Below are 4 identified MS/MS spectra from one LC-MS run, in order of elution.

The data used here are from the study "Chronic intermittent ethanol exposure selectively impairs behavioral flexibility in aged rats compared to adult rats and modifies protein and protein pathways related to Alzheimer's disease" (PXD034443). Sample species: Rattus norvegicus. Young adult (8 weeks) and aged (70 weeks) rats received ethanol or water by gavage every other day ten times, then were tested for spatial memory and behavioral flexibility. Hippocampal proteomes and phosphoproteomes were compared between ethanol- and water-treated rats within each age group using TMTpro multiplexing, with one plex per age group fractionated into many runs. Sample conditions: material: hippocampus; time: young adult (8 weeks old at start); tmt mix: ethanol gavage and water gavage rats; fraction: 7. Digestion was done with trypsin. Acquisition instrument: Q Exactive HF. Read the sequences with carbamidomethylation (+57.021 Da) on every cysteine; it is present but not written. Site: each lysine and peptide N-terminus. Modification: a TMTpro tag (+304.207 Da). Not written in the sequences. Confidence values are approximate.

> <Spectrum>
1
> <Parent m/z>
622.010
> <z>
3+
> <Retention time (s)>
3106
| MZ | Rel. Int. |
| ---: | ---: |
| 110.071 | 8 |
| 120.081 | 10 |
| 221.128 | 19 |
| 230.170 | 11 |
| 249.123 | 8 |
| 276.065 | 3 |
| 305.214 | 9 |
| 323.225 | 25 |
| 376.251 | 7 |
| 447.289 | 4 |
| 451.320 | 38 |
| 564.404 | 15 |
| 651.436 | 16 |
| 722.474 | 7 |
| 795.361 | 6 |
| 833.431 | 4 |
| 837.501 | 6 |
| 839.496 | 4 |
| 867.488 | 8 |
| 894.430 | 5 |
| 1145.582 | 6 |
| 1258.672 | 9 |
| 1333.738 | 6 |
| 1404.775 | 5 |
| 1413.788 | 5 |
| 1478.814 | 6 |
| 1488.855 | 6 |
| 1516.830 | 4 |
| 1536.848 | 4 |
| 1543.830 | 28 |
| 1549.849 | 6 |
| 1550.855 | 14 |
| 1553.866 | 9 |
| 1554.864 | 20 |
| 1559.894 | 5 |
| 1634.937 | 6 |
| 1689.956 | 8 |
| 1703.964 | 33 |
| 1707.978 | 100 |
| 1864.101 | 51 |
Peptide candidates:
1. TFVSGACDASIK (0.99)
Mods: only the fixed ones
Molecular formula: C69[13C]14H136N16[15N]4O25S
Intensity explained: 21%
Backbone bonds with an ion: 6 of 11
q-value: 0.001
Fragment assignments:
120.081 Imm-F
305.214 cleaved tag
451.320 y1
564.404 y2
651.436 y3
722.474 y4
837.501 y5
839.496 a6
867.488 b6

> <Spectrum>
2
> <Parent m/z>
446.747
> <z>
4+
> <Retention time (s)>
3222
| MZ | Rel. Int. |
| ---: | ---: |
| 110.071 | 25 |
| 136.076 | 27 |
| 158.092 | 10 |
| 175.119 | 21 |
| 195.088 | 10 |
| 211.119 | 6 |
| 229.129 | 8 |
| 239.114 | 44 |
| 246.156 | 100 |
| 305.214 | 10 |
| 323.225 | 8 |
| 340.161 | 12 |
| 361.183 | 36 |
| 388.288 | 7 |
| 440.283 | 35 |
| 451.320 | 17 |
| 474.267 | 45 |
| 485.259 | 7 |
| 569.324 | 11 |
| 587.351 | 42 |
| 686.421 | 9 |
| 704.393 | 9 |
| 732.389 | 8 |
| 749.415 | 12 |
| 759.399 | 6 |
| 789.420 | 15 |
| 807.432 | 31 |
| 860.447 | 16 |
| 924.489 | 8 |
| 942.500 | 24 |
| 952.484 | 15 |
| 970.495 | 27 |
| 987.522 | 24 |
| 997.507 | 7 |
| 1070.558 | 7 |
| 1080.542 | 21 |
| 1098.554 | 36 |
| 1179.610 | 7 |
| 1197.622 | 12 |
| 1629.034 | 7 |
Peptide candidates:
1. THTYYQVLIDAR (0.99)
Mods: only the fixed ones
Molecular formula: C75[13C]7H127N19[15N]2O23
Intensity explained: 74%
Backbone bonds with an ion: 8 of 11
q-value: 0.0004
Fragment assignments:
110.071 Imm-H
136.076 Imm-Y
158.092 y1-17
175.119 y1
211.119 internal-HT-28
229.129 y2-17
239.114 internal-HT
246.156 y2
305.214 cleaved tag
361.183 y3
474.267 y4
587.351 y5
686.421 y6
789.420 b4-18
807.432 b4
942.500 a5
952.484 b5-18
970.495 b5
1070.558 a6
1080.542 b6-18
1098.554 b6
1179.610 b7-18
1197.622 b7

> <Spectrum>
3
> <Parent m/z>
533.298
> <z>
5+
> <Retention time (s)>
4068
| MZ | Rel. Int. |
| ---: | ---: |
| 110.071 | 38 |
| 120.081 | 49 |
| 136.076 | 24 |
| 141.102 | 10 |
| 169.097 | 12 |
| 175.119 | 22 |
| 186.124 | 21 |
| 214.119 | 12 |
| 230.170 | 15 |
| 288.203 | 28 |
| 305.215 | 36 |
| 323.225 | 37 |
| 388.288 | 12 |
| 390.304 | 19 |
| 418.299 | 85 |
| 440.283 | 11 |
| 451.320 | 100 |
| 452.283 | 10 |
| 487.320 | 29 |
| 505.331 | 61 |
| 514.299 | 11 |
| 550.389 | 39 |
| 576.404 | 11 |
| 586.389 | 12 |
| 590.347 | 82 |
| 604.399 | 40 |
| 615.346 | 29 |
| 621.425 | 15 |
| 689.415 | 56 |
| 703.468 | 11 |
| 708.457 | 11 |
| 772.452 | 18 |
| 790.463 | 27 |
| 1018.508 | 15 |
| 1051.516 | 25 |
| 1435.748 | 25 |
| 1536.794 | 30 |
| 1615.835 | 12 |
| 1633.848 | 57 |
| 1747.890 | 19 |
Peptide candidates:
1. ISVVNVNPTNIRPHSDTPEIR (0.90)
Mods: only the fixed ones
Molecular formula: C109[13C]7H193N33[15N]2O36
Intensity explained: 39%
Backbone bonds with an ion: 9 of 20
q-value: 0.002
Fragment assignments:
110.071 Imm-H
175.119 y1
288.203 y2
305.215 cleaved tag
390.304 a1
418.299 b1
487.320 b2-18
505.331 b2
514.299 y4
576.404 a3
586.389 b3-18
604.399 b3
615.346 y5
703.468 b4
1051.516 y9

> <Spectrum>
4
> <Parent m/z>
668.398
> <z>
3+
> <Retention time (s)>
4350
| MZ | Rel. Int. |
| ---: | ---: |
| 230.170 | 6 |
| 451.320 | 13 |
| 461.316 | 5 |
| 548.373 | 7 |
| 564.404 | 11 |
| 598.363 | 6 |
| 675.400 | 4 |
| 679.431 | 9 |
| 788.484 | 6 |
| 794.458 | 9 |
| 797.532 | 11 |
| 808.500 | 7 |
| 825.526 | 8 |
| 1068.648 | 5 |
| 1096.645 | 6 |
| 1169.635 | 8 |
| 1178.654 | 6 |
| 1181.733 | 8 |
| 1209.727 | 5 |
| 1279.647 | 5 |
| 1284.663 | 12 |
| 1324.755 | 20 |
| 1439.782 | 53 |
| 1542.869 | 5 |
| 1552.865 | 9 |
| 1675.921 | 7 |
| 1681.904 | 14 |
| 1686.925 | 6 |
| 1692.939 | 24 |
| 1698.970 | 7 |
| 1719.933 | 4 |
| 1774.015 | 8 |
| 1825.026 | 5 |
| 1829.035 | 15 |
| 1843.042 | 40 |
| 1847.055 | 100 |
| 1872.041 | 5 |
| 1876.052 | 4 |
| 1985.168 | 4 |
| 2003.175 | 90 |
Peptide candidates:
1. RPGPLPSSLDDLK (0.99)
Mods: only the fixed ones
Molecular formula: C77[13C]14H153N19[15N]4O26
Intensity explained: 50%
Backbone bonds with an ion: 7 of 12
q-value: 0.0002
Fragment assignments:
451.320 y1
461.316 b1
564.404 y2
598.363 b3-17
679.431 y3
794.458 y4
797.532 a5
808.500 b5-17
825.526 b5
1068.648 a8
1096.645 b8
1178.654 y8
1181.733 a9
1209.727 b9
1324.755 b10
1439.782 b11
1542.869 y12
1552.865 b12
2003.175 prec